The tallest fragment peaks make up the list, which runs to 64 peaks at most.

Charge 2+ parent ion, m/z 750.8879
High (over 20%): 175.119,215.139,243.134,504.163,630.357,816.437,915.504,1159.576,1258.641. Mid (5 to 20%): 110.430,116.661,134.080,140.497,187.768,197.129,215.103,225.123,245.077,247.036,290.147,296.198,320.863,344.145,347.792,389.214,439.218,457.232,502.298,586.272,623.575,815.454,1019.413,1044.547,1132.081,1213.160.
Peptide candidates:
* ELVDEVWQIVN[+0.9840]R: 99%
Modifications: deamidation on N11
Formula: C67H105N17O22
Mass error: -0.5 ppm
Intensity explained: 82%
Backbone bonds with an ion: 10 of 11
Protein: Carboxyl-terminal-processing protease (prc, P73458)
Protein positions: 42-53
Protein's organism: Synechocystis sp.
Measured neutral mass: 1499.761 Da
Fragment ions:
y1 175.119
VD internal 215.103
a2 215.139
b2-H2O 225.123
b2 243.134
DE internal 245.077
y2 290.147
VDE internal 344.145
y3 389.214
b4-H2O 439.218
b4 457.232
y4 502.298
b5 586.272
y5 630.357
y6 816.437
y7 915.504
y8 1044.547
y9 1159.576
y10 1258.641

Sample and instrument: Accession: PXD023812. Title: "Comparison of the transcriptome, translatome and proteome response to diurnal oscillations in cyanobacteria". Taxon: Synechocystis sp. PCC 6803 substr. GT-I. The sample: strain: PCC 6803 substrain GT-I; material: cells; medium: BG-11; setting: turbidostat photobioreactor, artificial day-night light regime, 7% CO2. Proteolysis: trypsin. MS instrument: Q Exactive HF | fragmentation: HCD.